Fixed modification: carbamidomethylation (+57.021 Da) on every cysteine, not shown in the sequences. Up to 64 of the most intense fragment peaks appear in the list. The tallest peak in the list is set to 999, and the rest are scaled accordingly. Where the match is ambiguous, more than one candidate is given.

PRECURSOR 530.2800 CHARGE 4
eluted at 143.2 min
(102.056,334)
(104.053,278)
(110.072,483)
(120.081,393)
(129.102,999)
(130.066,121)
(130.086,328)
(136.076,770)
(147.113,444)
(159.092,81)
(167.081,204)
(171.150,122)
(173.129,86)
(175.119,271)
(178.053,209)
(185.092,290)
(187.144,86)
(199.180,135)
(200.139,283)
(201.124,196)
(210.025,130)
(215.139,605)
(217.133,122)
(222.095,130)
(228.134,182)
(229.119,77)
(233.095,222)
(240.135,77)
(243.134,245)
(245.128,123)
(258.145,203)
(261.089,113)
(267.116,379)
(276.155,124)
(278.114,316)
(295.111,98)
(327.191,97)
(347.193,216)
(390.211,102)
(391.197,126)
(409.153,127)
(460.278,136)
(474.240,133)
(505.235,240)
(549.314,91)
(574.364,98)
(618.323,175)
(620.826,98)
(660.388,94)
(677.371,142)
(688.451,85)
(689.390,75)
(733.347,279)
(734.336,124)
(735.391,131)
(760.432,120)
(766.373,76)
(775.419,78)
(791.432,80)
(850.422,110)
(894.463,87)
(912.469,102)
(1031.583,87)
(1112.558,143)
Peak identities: 129.102 -> y1-H2O, 136.076 -> Y immonium, 215.139 -> a2, 110.072 -> H immonium, 147.113 -> y1, 102.056 -> E immonium, 130.086 -> y1-NH3, 104.053 -> M immonium, 243.134 -> b2, 347.193 -> y3, 258.145 -> y2-H2O, 1112.558 -> y10, 677.371 -> y12^2, 460.278 -> y4, 409.153 -> MYN internal, 391.197 -> YNI internal, 276.155 -> y2, 130.066 -> y2-NH3^2, 912.469 -> y8, 620.826 -> y11^2, 660.388 -> y6, 894.463 -> y8-H2O, 775.419 -> y7
Candidates, best first:
#1 LEMYNILKAEHDSILAEK via the M+1 peak	highly likely
Monoisotopic mass: 2116.0874 Da | Share of listed intensity explained: 49% | Bonds covered: 11 of 17 | Species: Homo sapiens | Observed mass: 2117.091 Da (M+1 peak) | Order taken from the database: L1-E2, M3-I6, A9-E10, S13-I14

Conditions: Sampled organism(s): Homo sapiens. Protease: trypsin. Spectra were acquired by HCD fragmentation.